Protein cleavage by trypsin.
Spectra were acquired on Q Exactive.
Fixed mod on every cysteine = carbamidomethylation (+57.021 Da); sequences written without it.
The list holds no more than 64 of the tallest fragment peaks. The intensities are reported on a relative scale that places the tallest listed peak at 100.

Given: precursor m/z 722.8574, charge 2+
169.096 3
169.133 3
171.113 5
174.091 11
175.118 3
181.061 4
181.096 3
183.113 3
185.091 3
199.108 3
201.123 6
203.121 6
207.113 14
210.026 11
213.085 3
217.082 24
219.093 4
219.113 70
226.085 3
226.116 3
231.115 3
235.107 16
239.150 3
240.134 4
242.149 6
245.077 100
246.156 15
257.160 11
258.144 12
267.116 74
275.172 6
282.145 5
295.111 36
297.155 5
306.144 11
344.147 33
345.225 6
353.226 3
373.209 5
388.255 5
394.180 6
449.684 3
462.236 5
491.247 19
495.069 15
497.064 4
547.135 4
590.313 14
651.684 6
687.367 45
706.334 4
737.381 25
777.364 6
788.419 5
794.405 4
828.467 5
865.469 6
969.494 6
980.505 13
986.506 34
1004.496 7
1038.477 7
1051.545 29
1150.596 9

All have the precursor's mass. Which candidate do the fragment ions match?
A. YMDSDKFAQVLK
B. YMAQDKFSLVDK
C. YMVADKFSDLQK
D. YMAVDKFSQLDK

C, YMVADKFSDLQK. Looking at matched b and y ions, we get 2 for A, 2 for B, 10 for C and 6 for D.

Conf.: 99%
Matched peaks: a2 (267.116), b2 (295.111), y9 (1051.545), y6 (737.381), y5 (590.313), y8 (980.505), y2-NH3 (258.144), y2-H2O (257.160), y10 (1150.596), y7 (865.469), b3 (394.180), y2 (275.172), ADKF internal (462.236), y3 (388.255)
Another precursor seems to contribute: DEVLPTTPVSEQK, charge 2, m/z 721.87; its peaks: b2 (245.077), b3 (344.147), y4 (491.247), y6 (687.367), y7 (788.419)